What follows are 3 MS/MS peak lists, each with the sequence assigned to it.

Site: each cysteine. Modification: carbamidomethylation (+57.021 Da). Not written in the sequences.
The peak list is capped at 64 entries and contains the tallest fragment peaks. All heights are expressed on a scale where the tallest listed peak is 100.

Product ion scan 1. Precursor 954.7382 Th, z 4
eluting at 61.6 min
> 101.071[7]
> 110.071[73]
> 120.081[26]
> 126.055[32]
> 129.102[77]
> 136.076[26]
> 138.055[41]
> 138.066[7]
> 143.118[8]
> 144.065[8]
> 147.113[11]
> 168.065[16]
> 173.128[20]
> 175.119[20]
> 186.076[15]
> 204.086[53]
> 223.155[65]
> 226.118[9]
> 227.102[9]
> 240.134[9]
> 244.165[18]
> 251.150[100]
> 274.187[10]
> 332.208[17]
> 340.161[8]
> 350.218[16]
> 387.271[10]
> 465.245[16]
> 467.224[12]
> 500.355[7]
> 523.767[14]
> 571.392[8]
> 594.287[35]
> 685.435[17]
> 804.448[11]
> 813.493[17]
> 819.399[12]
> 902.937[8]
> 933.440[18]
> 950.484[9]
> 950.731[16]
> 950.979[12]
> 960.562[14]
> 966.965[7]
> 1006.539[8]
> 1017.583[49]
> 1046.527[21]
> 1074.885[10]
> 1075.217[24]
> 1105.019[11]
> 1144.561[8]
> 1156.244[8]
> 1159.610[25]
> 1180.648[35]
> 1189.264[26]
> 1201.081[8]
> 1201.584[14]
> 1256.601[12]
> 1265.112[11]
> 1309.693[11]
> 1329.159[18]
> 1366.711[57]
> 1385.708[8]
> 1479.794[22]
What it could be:
* HLVDEPQNLIKQNCDQFEKLGEYGFQNALIVR | 0.99
Elemental formula: C169H263N47O52S
Share of listed intensity explained: 76%
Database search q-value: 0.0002
Source protein: Albumin (ALB, P02769)
Measured neutral mass: 3814.924 Da
Interpreted peaks:
imm Q 101.07
imm H 110.07
imm F 120.08
imm Y 136.08
y1 175.12
a2 223.16
internal PQ 226.12
internal EP 227.10
b2 251.15
y2 274.19
b3-H2O 332.21
internal PQN 340.16
b3 350.22
y3 387.27
b4 465.25
b8^2+ 467.22
y4 500.36
b9^2+ 523.77
y5 571.39
b5 594.29
y6 685.44
y14^2+ 804.45
y7 813.49
b7 819.40
b15^2+ 902.94
b8 933.44
precursor-NH3^4+ 950.48
precursor-NH3^4+ iso1 950.73
precursor-NH3^4+ iso2 950.98
y8 960.56
b16^2+ 966.97
y17^2+ 1006.54
y9 1017.58
b9 1046.53
y27^3+ 1074.89
y27^3+ iso1 1075.22
b18^2+ 1105.02
y29^3+ 1156.24
b10 1159.61
y10 1180.65
y30^3+ 1189.26
y20^2+ 1201.08
y20^2+ iso1 1201.58
y21-NH3^2+ 1256.60
y21^2+ 1265.11
y11 1309.69
y22^2+ 1329.16
y12 1366.71
y23^2+ 1385.71
y13 1479.79

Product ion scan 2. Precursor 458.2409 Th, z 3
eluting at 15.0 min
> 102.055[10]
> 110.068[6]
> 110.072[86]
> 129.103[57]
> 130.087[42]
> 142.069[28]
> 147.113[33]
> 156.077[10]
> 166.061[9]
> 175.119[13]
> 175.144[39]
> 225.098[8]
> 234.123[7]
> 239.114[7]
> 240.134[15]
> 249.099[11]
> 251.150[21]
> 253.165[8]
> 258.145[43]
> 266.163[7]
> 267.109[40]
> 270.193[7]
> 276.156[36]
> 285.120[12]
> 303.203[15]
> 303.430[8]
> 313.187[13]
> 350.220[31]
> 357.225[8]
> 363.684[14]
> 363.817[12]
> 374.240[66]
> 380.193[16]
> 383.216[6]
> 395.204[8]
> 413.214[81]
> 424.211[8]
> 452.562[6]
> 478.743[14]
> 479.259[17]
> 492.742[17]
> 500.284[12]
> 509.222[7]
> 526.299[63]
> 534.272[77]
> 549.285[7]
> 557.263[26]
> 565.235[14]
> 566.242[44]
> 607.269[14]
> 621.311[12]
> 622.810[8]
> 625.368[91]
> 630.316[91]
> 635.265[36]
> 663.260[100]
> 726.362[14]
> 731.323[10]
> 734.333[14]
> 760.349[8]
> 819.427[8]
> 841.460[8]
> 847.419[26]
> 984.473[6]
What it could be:
* QVNAIVDEVEEK | 0.85
* other | 0.15
Elemental formula: C58H97N15O23
Share of listed intensity explained: 30%
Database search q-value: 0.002
Source protein: Ribosomal silencing factor RsfS (rsfS, O86327)
Measured neutral mass: 1371.701 Da
Interpreted peaks:
imm E 102.06
y1-H2O 129.10
y1-NH3 130.09
y1 147.11
y2-H2O 258.15
y2 276.16
b4-H2O 395.20
b4 413.21
y7^2+ 424.21
precursor-NH3^3+ 452.56
b5 526.30
b6 625.37

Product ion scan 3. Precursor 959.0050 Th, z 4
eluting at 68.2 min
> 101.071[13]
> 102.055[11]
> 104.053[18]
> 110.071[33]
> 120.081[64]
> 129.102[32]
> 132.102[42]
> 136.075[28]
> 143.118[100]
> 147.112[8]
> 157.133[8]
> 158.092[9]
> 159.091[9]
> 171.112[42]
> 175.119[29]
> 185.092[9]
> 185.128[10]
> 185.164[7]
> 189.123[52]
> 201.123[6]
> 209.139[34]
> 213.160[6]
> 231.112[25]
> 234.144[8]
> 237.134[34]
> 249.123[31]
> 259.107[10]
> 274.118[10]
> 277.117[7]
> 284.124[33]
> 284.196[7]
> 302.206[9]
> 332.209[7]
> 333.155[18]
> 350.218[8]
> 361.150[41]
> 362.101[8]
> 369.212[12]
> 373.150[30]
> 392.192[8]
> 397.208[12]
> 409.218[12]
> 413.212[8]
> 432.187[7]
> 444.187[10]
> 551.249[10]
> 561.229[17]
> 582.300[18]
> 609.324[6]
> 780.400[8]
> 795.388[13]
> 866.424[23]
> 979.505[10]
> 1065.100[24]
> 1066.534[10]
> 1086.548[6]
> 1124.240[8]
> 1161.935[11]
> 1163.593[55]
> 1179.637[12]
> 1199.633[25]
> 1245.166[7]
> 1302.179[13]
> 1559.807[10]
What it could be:
* HVIILMTDGLHNMGGDPITVIDEIRDLLYIGKDR | 0.90
Elemental formula: C169H278N46O51S2
Share of listed intensity explained: 33%
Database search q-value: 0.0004
Source protein: Complement factor B (CFB, P00751)
Measured neutral mass: 3831.991 Da
Interpreted peaks:
imm E 102.06
imm M 104.05
imm H 110.07
imm Y 136.08
y1-NH3 158.09
y4^3+ 159.09
y1 175.12
a2 209.14
b2 237.13
b3-H2O 332.21
b3 350.22
b15^2+ 795.39
y18^2+ 1065.10
y29^3+ 1086.55
y30^3+ 1124.24
y31^3+ 1161.94
b22-NH3^2+ 1163.59
y21^2+ 1179.64
y32^3+ 1199.63
y22^2+ 1245.17
y23^2+ 1302.18

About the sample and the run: The study's record names Homo sapiens and Mycobacterium tuberculosis H37Rv. The proteins underwent trypsin digestion. Tandem mass spectra were obtained on Q Exactive HF-X.